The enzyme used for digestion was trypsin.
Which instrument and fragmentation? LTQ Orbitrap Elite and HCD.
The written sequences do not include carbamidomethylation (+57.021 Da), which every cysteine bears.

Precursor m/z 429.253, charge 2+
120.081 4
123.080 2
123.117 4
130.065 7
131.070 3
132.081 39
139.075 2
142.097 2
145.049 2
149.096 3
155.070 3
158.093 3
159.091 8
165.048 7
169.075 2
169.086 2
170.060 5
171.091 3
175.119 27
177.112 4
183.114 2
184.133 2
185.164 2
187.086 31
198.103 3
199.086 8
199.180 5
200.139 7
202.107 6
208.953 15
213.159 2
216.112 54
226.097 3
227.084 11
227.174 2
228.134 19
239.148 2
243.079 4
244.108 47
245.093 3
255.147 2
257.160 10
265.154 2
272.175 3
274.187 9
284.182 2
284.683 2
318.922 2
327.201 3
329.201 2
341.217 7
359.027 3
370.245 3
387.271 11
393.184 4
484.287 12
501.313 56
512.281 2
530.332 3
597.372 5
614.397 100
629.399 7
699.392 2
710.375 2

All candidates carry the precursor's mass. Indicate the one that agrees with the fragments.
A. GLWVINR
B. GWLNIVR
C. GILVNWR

Select B (GWLNIVR).

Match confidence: near certain, 99%
Peak assignments:
| m/z | ion |
|---|---|
| 158.093 | y1-NH3+ |
| 159.091 | Imm-W |
| 175.119 | y1+ |
| 185.164 | IV-CO internal |
| 200.139 | LN-CO internal |
| 213.159 | IV internal |
| 216.112 | a2+ |
| 226.097 | b2-H2O+ |
| 228.134 | LN internal |
| 244.108 | b2+ |
| 257.160 | y2-NH3+ |
| 274.187 | y2+ |
| 327.201 | NIV internal |
| 341.217 | LNI internal |
| 370.245 | y3-NH3+ |
| 387.271 | y3+ |
| 484.287 | y4-NH3+ |
| 501.313 | y4+ |
| 597.372 | y5-NH3+ |
| 614.397 | y5+ |